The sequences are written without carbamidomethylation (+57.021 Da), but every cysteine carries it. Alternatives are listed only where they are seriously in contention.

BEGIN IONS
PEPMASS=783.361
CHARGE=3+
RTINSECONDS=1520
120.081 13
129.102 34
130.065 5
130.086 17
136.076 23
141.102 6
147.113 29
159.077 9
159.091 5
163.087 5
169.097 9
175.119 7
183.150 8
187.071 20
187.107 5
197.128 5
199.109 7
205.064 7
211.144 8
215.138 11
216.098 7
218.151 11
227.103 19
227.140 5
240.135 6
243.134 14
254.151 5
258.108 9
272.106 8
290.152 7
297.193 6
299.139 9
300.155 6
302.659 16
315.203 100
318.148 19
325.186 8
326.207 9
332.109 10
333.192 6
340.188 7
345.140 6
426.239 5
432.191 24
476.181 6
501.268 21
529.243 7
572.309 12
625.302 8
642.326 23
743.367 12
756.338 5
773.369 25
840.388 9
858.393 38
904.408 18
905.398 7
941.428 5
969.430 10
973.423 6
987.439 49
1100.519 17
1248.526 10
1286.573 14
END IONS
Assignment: M(+15.99)GINPIMMSAGELES(+27.99)GNAGEPAK - good
Mods: oxidation on M1 and formylation on S15
Monoisotopic mass: 2347.0494 Da
Explained intensity: 80%
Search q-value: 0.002
What each peak is:
m/z 129.10: y1-H2O
m/z 130.09: y1-NH3
m/z 141.10: PA-CO internal
m/z 147.11: y1
m/z 159.08: SA internal
m/z 169.10: PA internal
m/z 183.15: PI-CO internal
m/z 187.07: GE internal
m/z 199.11: EP-CO internal
m/z 205.06: b2
m/z 211.14: PI internal
m/z 215.14: EL-CO internal
m/z 216.10: SAG internal
m/z 218.15: y2
m/z 227.10: EP internal
m/z 243.13: EL internal
m/z 254.15: b3-CH4SO
m/z 258.11: AGE internal
m/z 290.15: a3
m/z 297.19: y3-H2O
m/z 300.16: GEL internal
m/z 315.20: y3
m/z 318.15: b3
m/z 325.19: INP internal
m/z 345.14: SAGE internal
m/z 426.24: y4-H2O
m/z 432.19: b4
m/z 501.27: y5
m/z 529.24: b5
m/z 572.31: y6
m/z 625.30: b6-NH3
m/z 642.33: b6
m/z 743.37: y8
m/z 756.34: b7-NH3
m/z 773.37: b7
m/z 840.39: y9-H2O
m/z 858.39: y9
m/z 904.41: b8
m/z 969.43: y10-H2O
m/z 973.42: b9-H2O
m/z 987.44: y10
m/z 1100.52: y11
m/z 1286.57: y13

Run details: The sample under study is from Brachypodium distachyon. Experimental condition: material: leaf; health: healthy; extract: co-immunoprecipitation eluate, in-gel trypsin digest. The sample was digested using trypsin. Instrument: Q Exactive HF; fragmentation: HCD.